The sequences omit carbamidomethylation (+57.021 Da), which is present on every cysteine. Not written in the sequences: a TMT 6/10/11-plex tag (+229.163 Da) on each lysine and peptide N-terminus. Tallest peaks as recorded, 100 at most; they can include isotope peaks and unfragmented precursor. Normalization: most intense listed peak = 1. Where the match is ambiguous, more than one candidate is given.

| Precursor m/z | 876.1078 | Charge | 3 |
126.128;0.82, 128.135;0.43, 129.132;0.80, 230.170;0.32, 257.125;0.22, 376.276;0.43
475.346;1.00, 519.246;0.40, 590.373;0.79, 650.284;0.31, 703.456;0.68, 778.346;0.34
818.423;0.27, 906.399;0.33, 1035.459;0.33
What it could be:
1. ECMQQQLNEYQELLDVK - 99%
Modified residues: only the fixed ones; Theoretical neutral mass: 2625.3184 Da; Cleavages seen: 8 of 16; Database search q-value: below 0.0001; Organism: Danio rerio
Fragment assignments:
y2	475.346
reporter	126.128
reporter	129.132
y3	590.373
y4	703.456
reporter	128.135
y1	376.276
b2	519.246
b4	778.346
b5	906.399
whole tag	230.170
b3	650.284
int(QQ)	257.125

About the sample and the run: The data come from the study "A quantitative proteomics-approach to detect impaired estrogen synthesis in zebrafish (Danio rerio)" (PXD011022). This sample is of Danio rerio origin. Conditions of this sample: material: testis; time: 21 days exposure. The protease here was trypsin. The measurements were made on Q Exactive.